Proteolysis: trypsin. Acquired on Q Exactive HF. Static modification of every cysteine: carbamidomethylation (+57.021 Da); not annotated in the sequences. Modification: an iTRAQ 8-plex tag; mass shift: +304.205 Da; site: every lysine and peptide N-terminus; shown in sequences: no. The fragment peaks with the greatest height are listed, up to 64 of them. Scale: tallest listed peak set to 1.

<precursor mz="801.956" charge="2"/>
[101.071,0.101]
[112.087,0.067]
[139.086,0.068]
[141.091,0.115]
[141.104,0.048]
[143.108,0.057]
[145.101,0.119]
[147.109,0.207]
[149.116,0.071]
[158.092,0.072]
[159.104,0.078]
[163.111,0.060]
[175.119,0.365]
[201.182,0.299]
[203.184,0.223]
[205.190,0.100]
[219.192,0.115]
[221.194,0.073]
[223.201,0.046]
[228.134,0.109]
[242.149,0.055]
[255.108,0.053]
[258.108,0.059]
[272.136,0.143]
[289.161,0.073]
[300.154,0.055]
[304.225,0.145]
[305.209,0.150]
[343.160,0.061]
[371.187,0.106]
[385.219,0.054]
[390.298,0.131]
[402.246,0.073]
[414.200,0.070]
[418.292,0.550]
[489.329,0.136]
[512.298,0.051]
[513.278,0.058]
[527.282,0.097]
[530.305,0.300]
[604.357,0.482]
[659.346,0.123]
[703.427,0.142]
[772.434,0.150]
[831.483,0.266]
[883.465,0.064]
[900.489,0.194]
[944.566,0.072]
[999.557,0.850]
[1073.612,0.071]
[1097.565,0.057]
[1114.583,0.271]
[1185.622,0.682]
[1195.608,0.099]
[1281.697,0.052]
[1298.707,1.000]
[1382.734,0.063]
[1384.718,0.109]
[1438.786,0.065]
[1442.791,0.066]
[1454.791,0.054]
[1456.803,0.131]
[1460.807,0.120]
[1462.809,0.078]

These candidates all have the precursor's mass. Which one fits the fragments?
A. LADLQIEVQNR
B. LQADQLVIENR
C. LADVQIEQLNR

Option C.

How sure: 99%
Fragment assignments:
mz,ion
101.071,Imm-Q
112.087,Imm-R-NH3
158.092,y1-NH3
175.119,y1
228.134,internal-VQ
242.149,internal-QI
258.108,internal-EQ
272.136,y2-NH3
289.161,y2
343.160,internal-DVQ
385.219,y3-NH3
390.298,a1
402.246,y3
414.200,internal-ADVQ
418.292,b1
489.329,b2
513.278,y4-NH3
530.305,y4
604.357,b3
659.346,y5
703.427,b4
772.434,y6
831.483,b5
883.465,y7-NH3
900.489,y7
944.566,b6
999.557,y8
1073.612,b7
1097.565,y9-NH3
1114.583,y9
1185.622,y10